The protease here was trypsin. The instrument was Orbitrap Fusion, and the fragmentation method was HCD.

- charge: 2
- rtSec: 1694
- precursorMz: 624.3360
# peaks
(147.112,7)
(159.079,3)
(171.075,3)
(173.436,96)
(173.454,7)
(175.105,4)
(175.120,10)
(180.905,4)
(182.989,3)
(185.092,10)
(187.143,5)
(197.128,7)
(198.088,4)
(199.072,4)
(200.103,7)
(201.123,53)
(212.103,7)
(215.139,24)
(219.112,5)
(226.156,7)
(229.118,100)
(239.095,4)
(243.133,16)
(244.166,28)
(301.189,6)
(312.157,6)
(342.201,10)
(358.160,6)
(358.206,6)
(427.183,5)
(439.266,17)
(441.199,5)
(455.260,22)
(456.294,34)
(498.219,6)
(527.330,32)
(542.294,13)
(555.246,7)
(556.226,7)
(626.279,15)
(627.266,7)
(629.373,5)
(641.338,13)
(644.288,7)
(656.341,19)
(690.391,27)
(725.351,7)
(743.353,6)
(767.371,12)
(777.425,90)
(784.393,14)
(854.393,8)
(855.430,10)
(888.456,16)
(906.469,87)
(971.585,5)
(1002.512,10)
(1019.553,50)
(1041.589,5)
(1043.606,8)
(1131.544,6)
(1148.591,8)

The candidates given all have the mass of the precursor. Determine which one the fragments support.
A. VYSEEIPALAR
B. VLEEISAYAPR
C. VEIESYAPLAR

C.

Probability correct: 99%
Peak assignments:
b2	229.118
y7	777.425
y8	906.469
a2	201.123
y9	1019.553
y4	456.294
y5	527.330
y6	690.391
internal EI-CO	215.139
y4-NH3	439.266
y8-H2O	888.456
internal EI	243.133
b3	342.201
y1	175.120
b9	1002.512
y10	1148.591
Another precursor seems to contribute: QSIEDAVEFAQNSPNPK, charge 3, m/z 625.30; its peaks: y1 147.112, y2 244.166, y3 358.206, y4 455.260, y5 542.294, b6 644.288, y6 656.341, b7 743.353, y7 784.393, y8 855.430, y10 1131.544